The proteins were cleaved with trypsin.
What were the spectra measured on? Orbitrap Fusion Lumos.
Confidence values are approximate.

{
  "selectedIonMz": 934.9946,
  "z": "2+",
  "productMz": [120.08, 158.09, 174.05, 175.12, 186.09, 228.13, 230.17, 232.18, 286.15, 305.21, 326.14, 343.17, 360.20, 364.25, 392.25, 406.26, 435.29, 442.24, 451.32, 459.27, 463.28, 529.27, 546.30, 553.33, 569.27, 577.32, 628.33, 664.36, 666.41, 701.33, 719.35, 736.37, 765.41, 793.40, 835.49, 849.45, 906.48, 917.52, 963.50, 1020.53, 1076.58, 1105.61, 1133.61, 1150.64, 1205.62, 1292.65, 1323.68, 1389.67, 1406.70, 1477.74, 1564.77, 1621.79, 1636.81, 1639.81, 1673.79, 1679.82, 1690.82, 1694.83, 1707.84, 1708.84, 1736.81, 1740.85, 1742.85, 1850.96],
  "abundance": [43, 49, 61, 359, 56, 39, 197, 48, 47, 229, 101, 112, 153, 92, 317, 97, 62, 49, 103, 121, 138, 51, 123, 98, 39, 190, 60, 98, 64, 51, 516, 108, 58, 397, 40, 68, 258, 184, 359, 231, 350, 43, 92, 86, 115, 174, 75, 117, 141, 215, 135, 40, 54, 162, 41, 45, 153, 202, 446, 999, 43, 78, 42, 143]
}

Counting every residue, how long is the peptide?
It contains 15 residues.

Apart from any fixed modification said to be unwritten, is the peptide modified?
Yes. On the peptide: a TMTpro tag on the N-terminus and oxidation to kynurenine on W10.

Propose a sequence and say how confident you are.
(+304.21)-SANSELGGIW(+3.99)SVGQR
Estimated confidence: high
Not ruled out: none close

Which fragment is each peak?
158.09 is y1-NH3, 175.12 is y1, 186.09 is internal-AN, 228.13 is internal-LGG, 286.15 is y2-NH3, 305.21 is tag ion, 343.17 is y3-NH3, 360.20 is y3, 364.25 is a1, 392.25 is b1, 435.29 is a2, 442.24 is y4-NH3, 459.27 is y4, 463.28 is b2, 529.27 is y5-NH3, 546.30 is y5, 577.32 is b3, 664.36 is b4, 719.35 is y6-NH3, 736.37 is y6, 765.41 is a5, 793.40 is b5, 849.45 is y7, 906.48 is b6, 963.50 is b7, 1020.53 is b8, 1076.58 is y10, 1105.61 is a9, 1133.61 is b9, 1205.62 is y11, 1292.65 is y12, 1323.68 is b10, 1389.67 is y13-NH3, 1406.70 is y13, 1477.74 is y14

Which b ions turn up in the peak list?
b1, b2, b3, b4, b5, b6, b7, b8, b9 and b10.